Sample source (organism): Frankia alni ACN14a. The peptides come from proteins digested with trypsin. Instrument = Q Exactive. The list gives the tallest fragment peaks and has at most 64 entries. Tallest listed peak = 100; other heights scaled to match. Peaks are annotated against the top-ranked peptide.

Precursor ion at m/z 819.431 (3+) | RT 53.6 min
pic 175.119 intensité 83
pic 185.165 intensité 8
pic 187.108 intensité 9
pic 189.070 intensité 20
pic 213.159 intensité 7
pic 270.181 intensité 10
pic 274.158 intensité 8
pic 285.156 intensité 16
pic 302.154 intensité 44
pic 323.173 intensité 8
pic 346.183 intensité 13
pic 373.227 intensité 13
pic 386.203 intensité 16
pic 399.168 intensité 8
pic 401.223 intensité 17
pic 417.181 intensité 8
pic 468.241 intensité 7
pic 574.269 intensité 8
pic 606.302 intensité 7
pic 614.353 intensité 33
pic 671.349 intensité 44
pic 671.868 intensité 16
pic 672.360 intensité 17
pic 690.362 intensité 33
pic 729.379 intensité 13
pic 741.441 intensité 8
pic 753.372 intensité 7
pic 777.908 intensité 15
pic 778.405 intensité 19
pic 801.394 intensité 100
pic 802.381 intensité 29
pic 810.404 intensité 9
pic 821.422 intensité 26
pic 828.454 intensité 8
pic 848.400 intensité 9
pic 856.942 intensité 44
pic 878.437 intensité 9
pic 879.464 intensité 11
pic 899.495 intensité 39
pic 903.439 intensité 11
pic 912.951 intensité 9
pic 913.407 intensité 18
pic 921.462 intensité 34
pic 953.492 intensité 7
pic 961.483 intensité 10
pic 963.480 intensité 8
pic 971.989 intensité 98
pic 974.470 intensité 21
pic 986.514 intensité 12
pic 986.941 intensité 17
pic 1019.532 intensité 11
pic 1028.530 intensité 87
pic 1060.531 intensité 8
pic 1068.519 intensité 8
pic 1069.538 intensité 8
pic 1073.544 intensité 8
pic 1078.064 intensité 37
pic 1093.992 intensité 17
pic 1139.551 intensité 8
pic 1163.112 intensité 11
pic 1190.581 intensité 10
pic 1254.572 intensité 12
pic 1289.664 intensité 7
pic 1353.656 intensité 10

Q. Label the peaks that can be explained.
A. 971.989 is y18++; 1028.530 is y19++; 175.119 is y1+; 856.942 is y16++; 302.154 is b3+; 671.349 is y6+; 1078.064 is y20++; 921.462 is y17++; 802.381 is y7+; 821.422 is y15++; 974.470 is y9+; 189.070 is b2+; 778.405 is y14++ isotope; 401.223 is b4+; 671.868 is y12++; 777.908 is y14++; 729.379 is y13++; 373.227 is a4+; 346.183 is y3+; 903.439 is y8+; 1163.112 is y22++; 1019.532 is y19-H2O++; 270.181 is int(GIV); 912.951 is y17-NH3++; 185.165 is int(IV-CO); 274.158 is a3+; 963.480 is y18-NH3++; 1073.544 is y10+; 213.159 is int(IV)

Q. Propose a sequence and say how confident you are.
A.
* MGIVLTEASPDRLVATMPVEGNR, very likely, 90%
Probably mixed in: QGVVDADSLFGM(ox)NLR (2+), giving 285.156 is b3+; 606.302 is y5+; 753.372 is y6+; 953.492 is y8+; 1068.519 is y9+; 1139.551 is y10+; 1254.572 is y11+; 1353.656 is y12+